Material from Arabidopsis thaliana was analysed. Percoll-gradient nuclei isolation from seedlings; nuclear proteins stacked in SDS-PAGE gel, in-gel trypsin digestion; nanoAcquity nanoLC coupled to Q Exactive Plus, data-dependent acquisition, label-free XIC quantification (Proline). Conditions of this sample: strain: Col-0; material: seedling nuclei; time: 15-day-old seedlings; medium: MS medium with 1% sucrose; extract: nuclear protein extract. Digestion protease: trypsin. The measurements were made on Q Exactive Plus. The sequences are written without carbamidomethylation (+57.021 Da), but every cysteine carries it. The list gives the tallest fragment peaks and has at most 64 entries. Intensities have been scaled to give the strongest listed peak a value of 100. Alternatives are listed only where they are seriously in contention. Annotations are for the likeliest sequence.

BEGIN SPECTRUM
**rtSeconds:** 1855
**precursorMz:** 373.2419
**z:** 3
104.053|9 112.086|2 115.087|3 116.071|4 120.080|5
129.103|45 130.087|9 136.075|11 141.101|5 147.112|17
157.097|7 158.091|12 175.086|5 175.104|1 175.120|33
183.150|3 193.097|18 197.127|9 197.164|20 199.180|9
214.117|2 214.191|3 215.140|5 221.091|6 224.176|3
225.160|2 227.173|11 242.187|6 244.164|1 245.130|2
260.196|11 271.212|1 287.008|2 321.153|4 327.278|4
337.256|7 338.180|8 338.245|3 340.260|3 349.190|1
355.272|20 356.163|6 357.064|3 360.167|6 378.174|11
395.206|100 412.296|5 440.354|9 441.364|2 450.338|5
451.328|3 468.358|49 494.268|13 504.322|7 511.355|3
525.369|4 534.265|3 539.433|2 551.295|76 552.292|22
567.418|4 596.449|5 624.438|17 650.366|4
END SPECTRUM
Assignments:
mz,ion
175.120,y1 +R
338.180,y2 +Y
395.206,y3 +G
494.268,y4 +V
551.295,y5 +G
650.366,y6 +V
242.187,b2 +KL
355.272,b3 +I
468.358,b4 +L
567.418,b5 +V
624.438,b6 +G
158.091,y1-NH3
321.153,y2-NH3
378.174,y3-NH3
534.265,y5-NH3
224.176,b2-H2O
225.160,b2-NH3
337.256,b3-H2O
338.245,b3-NH3
450.338,b4-H2O
451.328,b4-NH3
214.191,a2
327.278,a3
539.433,a5
596.449,a6
129.103,internal VG-CO
157.097,internal VG
193.097,internal GY-CO
221.091,internal GY
340.260,internal LIL
112.086,imm(R-NH3)
136.075,imm(Y)
Best hit: KLILVGVGYR
Conf.: very strong, 99%
Calculated monoisotopic mass: 1116.7019 Da
Matched intensity: 71%
Cleavages seen: 8 of 9
Order not fixed by the main ion series: K1-L2